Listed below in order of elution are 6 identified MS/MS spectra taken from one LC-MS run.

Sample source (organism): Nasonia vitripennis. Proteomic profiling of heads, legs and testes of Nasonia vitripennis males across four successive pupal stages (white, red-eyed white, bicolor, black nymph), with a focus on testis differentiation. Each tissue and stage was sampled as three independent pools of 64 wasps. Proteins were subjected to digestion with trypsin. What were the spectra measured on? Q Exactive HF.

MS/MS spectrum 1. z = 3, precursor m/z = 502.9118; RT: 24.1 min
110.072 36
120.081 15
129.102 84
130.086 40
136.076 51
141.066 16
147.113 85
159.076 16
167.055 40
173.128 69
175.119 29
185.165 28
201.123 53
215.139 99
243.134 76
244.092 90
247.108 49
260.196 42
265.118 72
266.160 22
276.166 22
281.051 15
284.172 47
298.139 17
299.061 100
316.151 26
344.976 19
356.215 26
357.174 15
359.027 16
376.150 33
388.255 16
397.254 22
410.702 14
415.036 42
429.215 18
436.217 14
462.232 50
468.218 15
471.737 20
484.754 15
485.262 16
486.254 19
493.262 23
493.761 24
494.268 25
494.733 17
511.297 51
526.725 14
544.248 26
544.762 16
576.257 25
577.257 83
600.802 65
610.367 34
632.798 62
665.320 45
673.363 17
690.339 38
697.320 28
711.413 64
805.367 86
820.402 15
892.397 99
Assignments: 147.113: y1 +K, 526.725: y9^2, 576.257: y10^2 +V, 632.798: y11^2 +L, 697.320: y12^2 +E, 243.134: b2 +IE, 356.215: b3 +L, 129.102: y1-18, 130.086: y1-17, 600.802: y11-64^2, 665.320: y12-64^2, 215.139: a2
Ranking:
  IELVGDRDSNNM(+15.99)K: fairly confident, 90%
Modified residues: oxidation on M12
Molecular formula: C60H103N19O24S
Calculated monoisotopic mass: 1505.7144 Da
Likely also present: LSDLDGETR, charge 2, m/z 503.25; its peaks: 175.119: y1, 201.123: b2, 276.166: y2, 316.151: b3, 462.232: y4, 577.257: y5, 690.339: y6, 805.367: y7, 892.397: y8

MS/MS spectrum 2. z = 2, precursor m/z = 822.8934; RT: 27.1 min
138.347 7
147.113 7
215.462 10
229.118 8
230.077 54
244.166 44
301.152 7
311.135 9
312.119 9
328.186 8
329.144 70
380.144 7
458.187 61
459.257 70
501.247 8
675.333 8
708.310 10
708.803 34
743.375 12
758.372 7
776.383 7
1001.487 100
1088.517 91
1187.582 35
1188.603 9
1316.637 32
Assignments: 147.113: y1 +K, 459.257: y5, 675.333: y7 +SE, 776.383: y8 +T, 1001.487: y10 +PQ, 501.247: y10^2, 1088.517: y11 +S, 1187.582: y12 +V, 1316.637: y13 +E, 230.077: b2 +ND, 329.144: b3 +V, 458.187: b4 +E, 758.372: y8-18, 311.135: b3-18, 312.119: b3-17, 301.152: a3, 229.118: int(VE), 328.186: int(VEV)
Ranking:
  NDVEVSPQTSEPGSAK: confident, 99%
Modified residues: none
Molecular formula: C67H109N19O29
Calculated monoisotopic mass: 1643.7639 Da

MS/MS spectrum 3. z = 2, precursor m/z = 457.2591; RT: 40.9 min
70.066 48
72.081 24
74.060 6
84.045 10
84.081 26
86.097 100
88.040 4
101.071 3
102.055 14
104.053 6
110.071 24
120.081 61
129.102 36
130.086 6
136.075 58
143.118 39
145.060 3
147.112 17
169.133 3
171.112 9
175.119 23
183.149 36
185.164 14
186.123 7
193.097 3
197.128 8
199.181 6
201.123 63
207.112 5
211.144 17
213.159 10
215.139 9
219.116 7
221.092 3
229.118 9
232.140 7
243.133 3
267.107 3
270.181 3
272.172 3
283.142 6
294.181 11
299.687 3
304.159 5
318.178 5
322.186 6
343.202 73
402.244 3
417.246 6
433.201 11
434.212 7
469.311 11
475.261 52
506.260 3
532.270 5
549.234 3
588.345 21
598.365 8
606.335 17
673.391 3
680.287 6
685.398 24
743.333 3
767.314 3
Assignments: 175.119: y1 +R, 475.261: y4 +SNV, 588.345: y5 +I, 685.398: y6 +P, 343.202: y6^2, 229.118: b2 +DI, 88.040: a1, 201.123: a2, 183.149: int(IP-28), 211.144: int(IP), 70.066: imm(P), 72.081: imm(V), 86.097: imm(L/I)
Ranking:
  DIPISNVR: fairly confident, 90%
Modified residues: none
Molecular formula: C39H68N12O13
Calculated monoisotopic mass: 912.5029 Da

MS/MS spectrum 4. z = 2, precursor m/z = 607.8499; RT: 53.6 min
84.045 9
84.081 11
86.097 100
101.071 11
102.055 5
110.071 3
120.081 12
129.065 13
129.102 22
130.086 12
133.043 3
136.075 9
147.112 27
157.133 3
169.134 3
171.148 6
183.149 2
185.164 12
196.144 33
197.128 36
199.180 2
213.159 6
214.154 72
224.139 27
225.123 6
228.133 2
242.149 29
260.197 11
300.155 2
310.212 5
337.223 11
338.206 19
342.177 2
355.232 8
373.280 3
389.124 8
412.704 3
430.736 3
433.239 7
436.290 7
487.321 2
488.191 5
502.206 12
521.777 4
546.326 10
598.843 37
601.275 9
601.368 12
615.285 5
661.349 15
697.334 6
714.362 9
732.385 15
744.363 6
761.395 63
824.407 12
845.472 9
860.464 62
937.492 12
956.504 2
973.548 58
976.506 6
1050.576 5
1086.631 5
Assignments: 147.112: y1 +K, 260.197: y2 +I, 373.280: y3 +L, 487.321: y4 +N, 601.368: y5 +N, 761.395: y6 +C(+57.02), 860.464: y7 +V, 430.736: y7^2, 973.548: y8 +I, 1086.631: y9 +I, 242.149: b2 +QI, 355.232: b3 +I, 129.102: y1-18, 130.086: y1-17, 744.363: y6-17, 224.139: b2-18, 225.123: b2-17, 337.223: b3-18, 338.206: b3-17, 436.290: b4-18, 824.407: b7-18, 937.492: b8-18, 1050.576: b9-18, 101.071: a1, 214.154: a2, 598.843: parent-18^2, 185.164: int(IV-28), 213.159: int(IV), 228.133: int(NL), 342.177: int(NNL), 389.124: int(C(+57.02)NN), 488.191: int(VC(+57.02)NN), 502.206: int(C(+57.02)NNL), 84.045: imm(Q-17), 84.081: imm(K-17), 86.097: imm(L/I), 133.043: imm(C(cam))
Ranking:
  QIIVC(+57.02)NNLIK: confident, 99%
Modified residues: carbamidomethylation on C5
Molecular formula: C53H95N15O15S
Calculated monoisotopic mass: 1213.6853 Da
Likely also present: FKQLGATTELADLGTQK, charge 3, m/z 607.67; its peaks: 433.239: y4, 546.326: y5, 661.349: y6, 732.385: y7, 845.472: y8, 976.506: b9

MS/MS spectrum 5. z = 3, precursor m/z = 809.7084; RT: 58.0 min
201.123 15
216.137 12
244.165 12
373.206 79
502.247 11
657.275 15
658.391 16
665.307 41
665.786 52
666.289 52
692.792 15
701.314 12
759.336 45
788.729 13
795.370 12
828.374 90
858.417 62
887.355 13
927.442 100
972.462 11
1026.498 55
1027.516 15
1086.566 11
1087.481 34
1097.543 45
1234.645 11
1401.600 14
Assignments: 373.206: y3 +PEK, 502.247: y4 +E, 665.307: y5 +Y, 828.374: y6 +Y, 927.442: y7 +V, 1026.498: y8 +V, 1097.543: y9 +A, 759.336: b6, 858.417: b7 +V, 972.462: b8 +N, 1087.481: b9 +D, 665.786: b11^2 +NE, 1401.600: b12 +A, 701.314: b12^2, 657.275: b11-17^2, 692.792: b12-17^2, 666.289: b11^2 M+1
Ranking:
  NIRDEMVNDNEAVVYYEPEK: confident, 99%
Modified residues: none
Molecular formula: C104H159N27O38S
Calculated monoisotopic mass: 2426.1060 Da

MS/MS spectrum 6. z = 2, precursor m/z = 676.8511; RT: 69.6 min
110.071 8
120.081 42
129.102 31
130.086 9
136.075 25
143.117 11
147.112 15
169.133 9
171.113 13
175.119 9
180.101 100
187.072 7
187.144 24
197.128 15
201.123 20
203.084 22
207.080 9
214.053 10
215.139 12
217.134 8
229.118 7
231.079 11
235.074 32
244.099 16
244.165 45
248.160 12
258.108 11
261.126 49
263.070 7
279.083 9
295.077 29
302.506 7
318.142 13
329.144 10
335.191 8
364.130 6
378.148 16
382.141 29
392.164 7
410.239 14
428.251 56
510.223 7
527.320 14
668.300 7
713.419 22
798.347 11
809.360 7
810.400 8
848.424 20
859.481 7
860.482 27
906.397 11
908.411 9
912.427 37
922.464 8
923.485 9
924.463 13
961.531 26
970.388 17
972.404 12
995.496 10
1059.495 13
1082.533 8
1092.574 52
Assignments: 147.112: y1 +K, 244.165: y2 +P, 428.251: y4 +PS, 527.320: y5 +V, 713.419: y7 +SV, 860.482: y8 +F, 961.531: y9 +T, 1092.574: y10 +M, 261.126: b2 +IM(+15.99), 392.164: b3 +M, 129.102: y1-18, 130.086: y1-17, 410.239: y4-18, 197.128: b2-64, 120.081: imm(F)
Ranking:
  IM(+15.99)MTFSVVPSPK: confident, 99%
Modified residues: oxidation on M2
Molecular formula: C61H101N13O17S2
Calculated monoisotopic mass: 1351.6880 Da